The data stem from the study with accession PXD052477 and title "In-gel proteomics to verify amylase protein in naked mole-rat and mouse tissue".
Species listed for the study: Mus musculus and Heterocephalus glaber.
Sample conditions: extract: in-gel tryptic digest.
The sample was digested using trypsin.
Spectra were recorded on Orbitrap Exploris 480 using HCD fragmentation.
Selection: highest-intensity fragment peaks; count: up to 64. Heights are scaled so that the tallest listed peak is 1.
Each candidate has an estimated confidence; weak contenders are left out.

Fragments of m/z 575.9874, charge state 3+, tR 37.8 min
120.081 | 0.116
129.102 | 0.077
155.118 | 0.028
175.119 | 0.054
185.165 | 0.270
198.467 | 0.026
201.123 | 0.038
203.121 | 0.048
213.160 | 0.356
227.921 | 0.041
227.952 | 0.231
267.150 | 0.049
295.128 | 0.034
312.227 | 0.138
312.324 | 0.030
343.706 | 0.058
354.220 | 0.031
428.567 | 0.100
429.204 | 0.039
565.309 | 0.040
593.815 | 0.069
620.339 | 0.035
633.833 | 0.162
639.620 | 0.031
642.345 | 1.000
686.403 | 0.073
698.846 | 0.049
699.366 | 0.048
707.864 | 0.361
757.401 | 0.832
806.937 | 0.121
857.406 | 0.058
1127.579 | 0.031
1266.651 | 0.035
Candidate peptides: {"IVVMPGGGITDRNLQR": "99%"}
Molecular formula: C73H128N24O22S
Precursor error: +2.8 ppm
Share of listed intensity explained: 77%
Species: Heterocephalus glaber
Neutral mass: 1724.940 Da
Order not shown by the fragments: G7-D11, R12-Q15
Peak annotations:
120.081 | 0.116 = unknown
129.102 | 0.077 = unknown
155.118 | 0.028 = unknown
175.119 | 0.054 = y1
185.165 | 0.270 = a2
198.467 | 0.026 = unknown
201.123 | 0.038 = unknown
203.121 | 0.048 = unknown
213.160 | 0.356 = b2
227.921 | 0.041 = unknown
227.952 | 0.231 = unknown
267.150 | 0.049 = unknown
295.128 | 0.034 = unknown
312.227 | 0.138 = b3
312.324 | 0.030 = unknown
343.706 | 0.058 = y5²⁺
354.220 | 0.031 = unknown
428.567 | 0.100 = unknown
429.204 | 0.039 = unknown
565.309 | 0.040 = y10²⁺
593.815 | 0.069 = y11²⁺
620.339 | 0.035 = unknown
633.833 | 0.162 = y12-NH3²⁺
639.620 | 0.031 = unknown
642.345 | 1.000 = y12²⁺
686.403 | 0.073 = y5
698.846 | 0.049 = y13-H2O²⁺
699.366 | 0.048 = unknown
707.864 | 0.361 = y13²⁺
757.401 | 0.832 = y14²⁺
806.937 | 0.121 = y15²⁺
857.406 | 0.058 = unknown
1127.579 | 0.031 = unknown
1266.651 | 0.035 = y12-NH3